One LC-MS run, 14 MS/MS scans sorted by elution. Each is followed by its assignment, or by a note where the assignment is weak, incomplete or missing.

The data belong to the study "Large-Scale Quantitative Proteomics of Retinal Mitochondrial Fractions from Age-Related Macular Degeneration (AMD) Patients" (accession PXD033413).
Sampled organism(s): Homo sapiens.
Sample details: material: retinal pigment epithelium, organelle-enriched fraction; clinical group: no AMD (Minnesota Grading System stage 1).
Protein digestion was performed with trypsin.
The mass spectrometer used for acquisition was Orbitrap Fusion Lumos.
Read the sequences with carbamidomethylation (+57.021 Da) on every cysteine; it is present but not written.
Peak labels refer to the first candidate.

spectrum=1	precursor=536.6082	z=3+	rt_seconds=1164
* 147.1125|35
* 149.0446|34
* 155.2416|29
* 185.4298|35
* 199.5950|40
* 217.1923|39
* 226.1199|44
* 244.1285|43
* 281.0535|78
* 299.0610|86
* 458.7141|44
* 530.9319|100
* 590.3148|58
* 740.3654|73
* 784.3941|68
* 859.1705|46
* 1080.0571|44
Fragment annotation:
y1	147.1125
y5	590.3148
y7	784.3941
y13^2	740.3654
b2	244.1285
b2-H2O	226.1199
precursor-NH3^3	530.9319
Interpretation: KDKDSIHGHSQLDK
Certainty: 0.90
Also possible: nothing close
Chemical formula: C67H110N22O24 | Monoisotopic mass: 1606.8063 Da | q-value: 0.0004

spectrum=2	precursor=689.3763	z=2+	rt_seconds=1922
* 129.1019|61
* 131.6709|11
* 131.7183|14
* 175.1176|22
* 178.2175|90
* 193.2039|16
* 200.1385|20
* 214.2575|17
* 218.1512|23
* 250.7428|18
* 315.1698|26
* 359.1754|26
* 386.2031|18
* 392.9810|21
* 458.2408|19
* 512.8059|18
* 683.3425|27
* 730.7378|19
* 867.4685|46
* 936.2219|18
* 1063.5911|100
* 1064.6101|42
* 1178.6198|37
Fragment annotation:
y1	175.1176
y5	683.3425
y7	867.4685
y9	1063.5911
y10	1178.6198
b2	200.1385
b3	315.1698
Interpretation: AKDPVALHELER
Certainty: 0.90
Also possible: nothing close
Chemical formula: C60H100N18O19 | Monoisotopic mass: 1376.7412 Da | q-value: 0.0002

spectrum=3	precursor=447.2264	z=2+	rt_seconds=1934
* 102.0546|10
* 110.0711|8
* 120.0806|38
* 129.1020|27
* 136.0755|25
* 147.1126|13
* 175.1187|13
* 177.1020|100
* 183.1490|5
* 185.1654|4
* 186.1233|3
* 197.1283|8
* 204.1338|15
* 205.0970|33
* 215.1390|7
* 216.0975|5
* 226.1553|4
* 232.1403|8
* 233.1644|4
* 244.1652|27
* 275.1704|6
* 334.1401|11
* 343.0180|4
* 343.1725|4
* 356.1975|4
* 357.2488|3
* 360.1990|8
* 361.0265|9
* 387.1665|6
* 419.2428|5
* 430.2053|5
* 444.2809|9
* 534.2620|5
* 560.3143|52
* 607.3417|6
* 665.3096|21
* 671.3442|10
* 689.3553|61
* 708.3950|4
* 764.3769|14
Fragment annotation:
y1	175.1187
y2	232.1403
y3	360.1990
y5	560.3143
y6	689.3553
b2	205.0970
b3	334.1401
y3-NH3	343.1725
y4-NH3	430.2053
y6-H2O	671.3442
a2	177.1020
int. SQ	216.0975
immonium E	102.0546
immonium F	120.0806
Interpretation: GFEISQGR
Certainty: 0.99
Also possible: nothing close
Chemical formula: C38H60N12O13 | Monoisotopic mass: 892.4403 Da | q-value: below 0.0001

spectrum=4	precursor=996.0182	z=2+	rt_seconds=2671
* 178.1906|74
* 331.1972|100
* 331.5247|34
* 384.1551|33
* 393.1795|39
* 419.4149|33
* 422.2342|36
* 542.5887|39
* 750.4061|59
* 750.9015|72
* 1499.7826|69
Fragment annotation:
y15	1499.7826
y15^2	750.4061
b3	393.1795
y15^2 13C	750.9015
Interpretation: TYQVPPVQPASPGSHNALK
Certainty: 0.60
Also possible: nothing close

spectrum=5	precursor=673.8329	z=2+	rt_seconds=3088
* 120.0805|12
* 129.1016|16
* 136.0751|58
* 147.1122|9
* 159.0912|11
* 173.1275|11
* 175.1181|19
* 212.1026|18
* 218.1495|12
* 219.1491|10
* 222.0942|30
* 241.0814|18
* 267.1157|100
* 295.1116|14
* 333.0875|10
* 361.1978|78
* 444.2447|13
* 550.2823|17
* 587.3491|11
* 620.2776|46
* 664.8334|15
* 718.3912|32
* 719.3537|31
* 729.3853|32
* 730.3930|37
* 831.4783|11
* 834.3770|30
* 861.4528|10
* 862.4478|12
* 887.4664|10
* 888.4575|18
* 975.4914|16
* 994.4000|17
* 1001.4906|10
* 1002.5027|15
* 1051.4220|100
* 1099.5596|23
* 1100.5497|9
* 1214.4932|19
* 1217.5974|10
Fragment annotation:
y1	147.1122
y2	218.1495
y5	587.3491
y6	718.3912
y7	831.4783
y1-H2O	129.1016
b2-NH3	241.0814
precursor-H2O^2	664.8334
Interpretation: QEEELMQLQAK
Certainty: 0.90
Also possible: nothing close
Chemical formula: C56H95N15O21S | Monoisotopic mass: 1345.6548 Da | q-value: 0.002

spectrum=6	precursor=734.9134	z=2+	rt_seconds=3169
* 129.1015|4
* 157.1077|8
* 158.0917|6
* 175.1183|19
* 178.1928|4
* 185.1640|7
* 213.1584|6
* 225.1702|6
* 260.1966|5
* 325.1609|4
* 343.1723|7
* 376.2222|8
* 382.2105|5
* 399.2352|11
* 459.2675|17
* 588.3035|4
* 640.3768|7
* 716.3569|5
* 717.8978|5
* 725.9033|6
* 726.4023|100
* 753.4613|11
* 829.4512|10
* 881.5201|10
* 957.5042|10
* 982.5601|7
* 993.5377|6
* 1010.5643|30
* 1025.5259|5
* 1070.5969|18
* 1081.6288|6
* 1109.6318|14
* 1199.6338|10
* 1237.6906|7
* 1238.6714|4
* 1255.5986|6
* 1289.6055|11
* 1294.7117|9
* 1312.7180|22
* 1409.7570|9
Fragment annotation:
y1	175.1183
y4	459.2675
y5	588.3035
y7	829.4512
y8	957.5042
y9	1070.5969
y10	1199.6338
y11	1312.7180
b3	399.2352
b5	640.3768
b6	753.4613
b7	881.5201
b8	1010.5643
b9	1109.6318
b10	1237.6906
b11	1294.7117
y1-H2O	157.1077
y1-NH3	158.0917
y3-NH3	343.1723
b3-NH3	382.2105
b8-NH3	993.5377
a9	1081.6288
precursor-H2O^2	725.9033
precursor-NH3^2	726.4023
Interpretation: RLELQLQEVQGR
Certainty: 0.99
Also possible: nothing close
Chemical formula: C62H109N21O20 | Monoisotopic mass: 1467.8158 Da | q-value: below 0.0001

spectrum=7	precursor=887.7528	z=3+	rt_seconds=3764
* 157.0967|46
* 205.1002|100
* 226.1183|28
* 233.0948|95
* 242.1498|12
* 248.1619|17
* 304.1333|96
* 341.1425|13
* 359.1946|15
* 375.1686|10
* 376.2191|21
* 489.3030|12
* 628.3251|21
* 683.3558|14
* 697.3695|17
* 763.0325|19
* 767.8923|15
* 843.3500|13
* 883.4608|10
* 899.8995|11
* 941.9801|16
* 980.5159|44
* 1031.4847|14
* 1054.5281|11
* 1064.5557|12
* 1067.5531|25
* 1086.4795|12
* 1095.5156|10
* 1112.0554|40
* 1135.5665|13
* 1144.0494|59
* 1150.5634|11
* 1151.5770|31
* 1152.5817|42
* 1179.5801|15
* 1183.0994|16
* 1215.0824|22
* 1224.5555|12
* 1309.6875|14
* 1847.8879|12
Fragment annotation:
y2	248.1619
y3	376.2191
y4	489.3030
y18^2	1031.4847
y19^2	1095.5156
y20^2	1144.0494
y21^2	1179.5801
y22^2	1215.0824
b2	233.0948
b3	304.1333
b4	375.1686
y3-NH3	359.1946
y20-CH4SO^2	1112.0554
b11-H2O	1150.5634
a2	205.1002
int. PQ	226.1183
int. QL	242.1498
int. PQD	341.1425
Interpretation: TMAAPQDSLRPGEEDEGM[Oxidation]QLLQTK
Certainty: 0.90
Also possible: nothing close
Chemical formula: C109H181N31O42S2 | Monoisotopic mass: 2660.2422 Da | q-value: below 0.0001

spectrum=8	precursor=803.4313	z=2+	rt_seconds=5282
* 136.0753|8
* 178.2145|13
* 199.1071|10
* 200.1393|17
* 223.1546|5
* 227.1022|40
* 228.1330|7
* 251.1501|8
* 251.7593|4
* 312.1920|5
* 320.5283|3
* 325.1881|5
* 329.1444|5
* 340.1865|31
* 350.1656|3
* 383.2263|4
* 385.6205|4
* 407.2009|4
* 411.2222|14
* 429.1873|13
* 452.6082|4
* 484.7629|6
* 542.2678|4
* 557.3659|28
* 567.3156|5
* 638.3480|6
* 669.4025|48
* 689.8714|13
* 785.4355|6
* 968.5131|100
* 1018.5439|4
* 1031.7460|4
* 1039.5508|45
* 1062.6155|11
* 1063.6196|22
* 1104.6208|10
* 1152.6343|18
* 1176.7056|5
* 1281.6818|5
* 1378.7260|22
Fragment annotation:
y6	669.4025
y9	968.5131
y9^2	484.7629
y10	1039.5508
y11	1152.6343
y12	1281.6818
y13	1378.7260
y13^2	689.8714
b2	228.1330
b3	325.1881
b5	567.3156
b6	638.3480
a2	200.1393
int. PE-CO	199.1071
int. PE	227.1022
int. LPE	340.1865
int. PEIA	411.2222
Interpretation: NLPEIAPSDPVQIGR
Certainty: 0.90
Also possible: nothing close
Chemical formula: C70H116N20O23 | Monoisotopic mass: 1604.8522 Da | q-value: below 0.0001

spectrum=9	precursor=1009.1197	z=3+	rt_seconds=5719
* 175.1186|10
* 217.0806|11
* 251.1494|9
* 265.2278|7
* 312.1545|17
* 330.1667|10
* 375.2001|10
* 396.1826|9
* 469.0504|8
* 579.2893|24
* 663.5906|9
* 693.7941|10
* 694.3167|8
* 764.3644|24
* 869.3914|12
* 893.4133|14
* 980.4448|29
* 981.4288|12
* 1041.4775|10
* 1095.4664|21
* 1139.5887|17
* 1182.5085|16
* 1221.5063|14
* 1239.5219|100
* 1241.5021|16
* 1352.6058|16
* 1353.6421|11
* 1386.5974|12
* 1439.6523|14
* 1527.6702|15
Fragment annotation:
y1	175.1186
y3	375.2001
y5	579.2893
y7	764.3644
y8	893.4133
y9	980.4448
y10	1095.4664
y11	1182.5085
y12	1239.5219
y13	1352.6058
y14	1439.6523
b2	217.0806
b3	330.1667
b9	869.3914
b11	1041.4775
b14	1386.5974
y12-H2O	1221.5063
b3-H2O	312.1545
Interpretation: ESLAQGPDAATTDELSSLGSDSEANGFAER
Certainty: 0.99
Also possible: nothing close
Chemical formula: C123H193N35O54 | Monoisotopic mass: 3024.3432 Da | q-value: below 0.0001

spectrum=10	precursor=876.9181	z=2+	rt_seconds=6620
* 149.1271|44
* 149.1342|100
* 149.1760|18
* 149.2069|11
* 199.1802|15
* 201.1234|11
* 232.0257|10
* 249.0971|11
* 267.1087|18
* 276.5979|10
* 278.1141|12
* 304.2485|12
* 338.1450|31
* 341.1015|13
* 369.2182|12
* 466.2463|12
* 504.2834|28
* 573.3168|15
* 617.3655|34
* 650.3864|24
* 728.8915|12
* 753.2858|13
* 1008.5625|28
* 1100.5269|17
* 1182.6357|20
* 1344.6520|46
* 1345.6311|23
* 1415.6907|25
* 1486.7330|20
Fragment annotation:
y4	466.2463
y10	1100.5269
y12	1344.6520
y13	1415.6907
y14	1486.7330
b2	267.1087
b3	338.1450
b2-H2O	249.0971
Interpretation: EHAAPFSAFLTDSFGR
Certainty: 0.90
Also possible: nothing close
Chemical formula: C80H113N21O24 | Monoisotopic mass: 1751.8267 Da | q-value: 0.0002

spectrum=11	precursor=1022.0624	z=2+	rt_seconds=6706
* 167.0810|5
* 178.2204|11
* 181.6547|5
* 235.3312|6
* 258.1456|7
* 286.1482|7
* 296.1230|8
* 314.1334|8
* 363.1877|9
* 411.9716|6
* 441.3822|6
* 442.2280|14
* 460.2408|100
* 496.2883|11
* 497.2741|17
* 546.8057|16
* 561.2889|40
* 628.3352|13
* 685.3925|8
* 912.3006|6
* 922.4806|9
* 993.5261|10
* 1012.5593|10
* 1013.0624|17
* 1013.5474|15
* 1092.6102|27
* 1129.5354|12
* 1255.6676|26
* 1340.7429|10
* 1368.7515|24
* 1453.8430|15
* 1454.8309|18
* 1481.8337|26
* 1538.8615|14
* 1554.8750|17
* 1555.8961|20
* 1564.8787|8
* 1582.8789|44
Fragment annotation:
y3	363.1877
y4	460.2408
y5	561.2889
b2	286.1482
b4	496.2883
b9	993.5261
b9^2	497.2741
b10	1092.6102
b10^2	546.8057
b11	1255.6676
b11^2	628.3352
b12	1368.7515
b13	1481.8337
b14	1582.8789
y2-H2O	258.1456
y4-H2O	442.2280
b14-H2O	1564.8787
a13	1453.8430
precursor-H2O^2	1012.5593
int. PSE-H2O	296.1230
int. PSE	314.1334
precursor-H2O^2 13C	1013.0624
Interpretation: REPLPSLEAVYLITPSEK with an M+1 precursor
Certainty: 0.90
Also possible: nothing close
Chemical formula: C93H152N22O29 | Monoisotopic mass: 2041.1096 Da

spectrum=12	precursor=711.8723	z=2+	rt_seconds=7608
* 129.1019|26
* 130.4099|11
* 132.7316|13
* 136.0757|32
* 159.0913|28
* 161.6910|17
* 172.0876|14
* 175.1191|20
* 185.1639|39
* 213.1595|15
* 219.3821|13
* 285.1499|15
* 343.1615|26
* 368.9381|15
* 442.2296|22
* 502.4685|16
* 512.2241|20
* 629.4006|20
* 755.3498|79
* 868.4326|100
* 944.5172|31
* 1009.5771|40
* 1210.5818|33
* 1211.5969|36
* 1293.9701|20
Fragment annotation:
y1	175.1191
y6	755.3498
y7	868.4326
y10	1210.5818
b2	213.1595
b4	442.2296
a2	185.1639
int. LND	343.1615
Interpretation: VLNDIISTMFNR
Certainty: 0.90
Also possible: nothing close
Chemical formula: C62H103N17O19S | Monoisotopic mass: 1421.7337 Da | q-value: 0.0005

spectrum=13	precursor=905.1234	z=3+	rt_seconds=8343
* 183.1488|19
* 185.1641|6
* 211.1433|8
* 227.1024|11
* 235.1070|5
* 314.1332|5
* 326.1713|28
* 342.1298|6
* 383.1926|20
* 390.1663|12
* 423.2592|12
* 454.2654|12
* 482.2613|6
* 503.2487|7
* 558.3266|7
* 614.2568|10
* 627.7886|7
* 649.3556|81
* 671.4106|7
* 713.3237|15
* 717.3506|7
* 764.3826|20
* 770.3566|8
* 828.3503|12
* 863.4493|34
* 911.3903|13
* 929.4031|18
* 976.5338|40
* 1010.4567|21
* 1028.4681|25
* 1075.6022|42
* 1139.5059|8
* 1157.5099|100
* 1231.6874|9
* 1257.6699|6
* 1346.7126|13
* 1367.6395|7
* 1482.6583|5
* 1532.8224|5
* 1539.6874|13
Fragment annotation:
y3	423.2592
y5	649.3556
y6	764.3826
y7	863.4493
y8	976.5338
y9	1075.6022
y11	1231.6874
y12	1346.7126
b5	614.2568
b6	713.3237
b7	828.3503
b8	929.4031
b9	1028.4681
b10	1157.5099
b11^2	627.7886
b12	1367.6395
b14	1539.6874
b14^2	770.3566
b8-H2O	911.3903
b9-H2O	1010.4567
b10-H2O	1139.5059
a2	235.1070
int. PI-CO	183.1488
int. PI	211.1433
int. EP	227.1024
int. VEP	326.1713
int. DPE	342.1298
int. PIDG	383.1926
int. PEY	390.1663
int. PIDGV	482.2613
int. PEYL	503.2487
Interpretation: DFVDHVDTVEPIDGVVLVDPEYLK
Certainty: 0.99
Also possible: nothing close
Chemical formula: C124H189N27O41 | Monoisotopic mass: 2712.3534 Da | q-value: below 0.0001

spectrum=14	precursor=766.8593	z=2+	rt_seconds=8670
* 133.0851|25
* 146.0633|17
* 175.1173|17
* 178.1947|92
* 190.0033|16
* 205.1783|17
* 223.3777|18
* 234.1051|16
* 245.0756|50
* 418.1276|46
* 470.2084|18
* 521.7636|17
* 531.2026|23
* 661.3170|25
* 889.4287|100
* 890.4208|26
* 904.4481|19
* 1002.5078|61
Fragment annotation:
y1	175.1173
y5	661.3170
y7	889.4287
y8	1002.5078
b3	418.1276
b4	531.2026
a1	146.0633
int. ED	245.0756
Interpretation: [Acetyl]-MEDLLDLDEELR
Certainty: 0.90
Also possible: nothing close
Chemical formula: C64H105N15O26S | Monoisotopic mass: 1531.7076 Da | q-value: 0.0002